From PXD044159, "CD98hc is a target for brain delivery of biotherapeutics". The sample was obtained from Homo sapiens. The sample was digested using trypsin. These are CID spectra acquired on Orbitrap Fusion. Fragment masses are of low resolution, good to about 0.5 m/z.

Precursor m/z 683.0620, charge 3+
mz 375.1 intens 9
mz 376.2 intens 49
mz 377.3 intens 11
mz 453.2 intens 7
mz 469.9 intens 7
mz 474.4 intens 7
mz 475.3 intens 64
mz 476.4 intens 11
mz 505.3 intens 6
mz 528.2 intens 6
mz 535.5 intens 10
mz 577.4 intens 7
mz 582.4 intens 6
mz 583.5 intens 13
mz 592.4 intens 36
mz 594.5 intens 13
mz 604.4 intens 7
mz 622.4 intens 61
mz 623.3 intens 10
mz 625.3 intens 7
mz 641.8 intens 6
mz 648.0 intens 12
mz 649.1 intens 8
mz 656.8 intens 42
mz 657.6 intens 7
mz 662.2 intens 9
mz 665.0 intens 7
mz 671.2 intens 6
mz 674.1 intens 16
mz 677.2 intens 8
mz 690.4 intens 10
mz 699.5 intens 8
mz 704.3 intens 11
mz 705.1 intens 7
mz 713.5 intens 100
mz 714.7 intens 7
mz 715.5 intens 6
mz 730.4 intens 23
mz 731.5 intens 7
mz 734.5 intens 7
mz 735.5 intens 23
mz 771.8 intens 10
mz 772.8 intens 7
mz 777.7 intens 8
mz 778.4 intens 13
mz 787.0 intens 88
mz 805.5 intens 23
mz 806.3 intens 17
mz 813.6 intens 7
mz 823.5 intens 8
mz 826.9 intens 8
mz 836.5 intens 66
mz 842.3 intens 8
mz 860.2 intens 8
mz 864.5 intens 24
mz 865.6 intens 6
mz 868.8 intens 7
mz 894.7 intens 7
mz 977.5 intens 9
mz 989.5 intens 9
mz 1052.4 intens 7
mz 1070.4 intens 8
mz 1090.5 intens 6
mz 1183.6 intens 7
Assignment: EEDK(+229.16)EPLIELFVK(+229.16) [99%]
Formula: C89[13C]8H157N17[15N]2O28; Monoisotopic mass: 2046.1655 Da; Intensity explained: 65%; Source protein: Chloride intracellular channel protein 4 (CLIC4, Q9Y696); Observed mass: 2046.164 Da
Assignments:
mz,ion
376.2,y1
475.3,y2
622.4,y3
735.5,y4
864.5,y5
977.5,y6
594.5,y8^2+
1070.4,b7
1183.6,b8
592.4,b8^2+
656.8,b9^2+
713.5,b10^2+
787.0,b11^2+
836.5,b12^2+
604.4,y3-18
842.3,b5-18
583.5,b8-18^2+
648.0,b9-18^2+
704.3,b10-18^2+
377.3,y1 13C
476.4,y2 13C
623.3,y3 13C
865.6,y5 13C